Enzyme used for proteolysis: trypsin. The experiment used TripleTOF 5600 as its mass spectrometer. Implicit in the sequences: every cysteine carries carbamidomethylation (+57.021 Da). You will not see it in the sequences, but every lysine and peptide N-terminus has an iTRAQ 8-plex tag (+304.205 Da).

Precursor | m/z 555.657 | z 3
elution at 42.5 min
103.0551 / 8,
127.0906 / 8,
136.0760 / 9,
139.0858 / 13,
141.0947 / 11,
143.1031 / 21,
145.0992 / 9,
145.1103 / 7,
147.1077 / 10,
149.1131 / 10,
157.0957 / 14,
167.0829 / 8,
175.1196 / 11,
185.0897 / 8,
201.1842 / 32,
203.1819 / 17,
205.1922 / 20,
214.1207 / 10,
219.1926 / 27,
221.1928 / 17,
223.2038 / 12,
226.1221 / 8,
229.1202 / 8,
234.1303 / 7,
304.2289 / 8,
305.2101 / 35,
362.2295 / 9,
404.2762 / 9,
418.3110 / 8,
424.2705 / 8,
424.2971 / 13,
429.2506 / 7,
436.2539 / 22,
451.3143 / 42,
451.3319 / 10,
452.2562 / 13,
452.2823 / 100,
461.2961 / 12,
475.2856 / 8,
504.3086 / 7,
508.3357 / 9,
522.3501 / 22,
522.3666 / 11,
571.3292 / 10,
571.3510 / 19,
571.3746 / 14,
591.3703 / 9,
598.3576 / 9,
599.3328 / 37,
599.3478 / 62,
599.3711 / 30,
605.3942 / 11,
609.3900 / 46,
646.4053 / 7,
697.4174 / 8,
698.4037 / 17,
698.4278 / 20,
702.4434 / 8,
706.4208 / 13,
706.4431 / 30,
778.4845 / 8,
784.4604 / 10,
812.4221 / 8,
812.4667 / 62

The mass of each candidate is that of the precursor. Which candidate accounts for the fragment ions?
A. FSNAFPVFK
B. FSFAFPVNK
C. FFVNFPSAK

Result: C, FFVNFPSAK.

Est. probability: 99%
Ions assigned:
y1 451.3143
b1 452.2823
y2 522.3501
a2 571.3510
y3-H2O 591.3703
b2 599.3478
y3 609.3900
b3 698.4278
y4 706.4431
b4 812.4667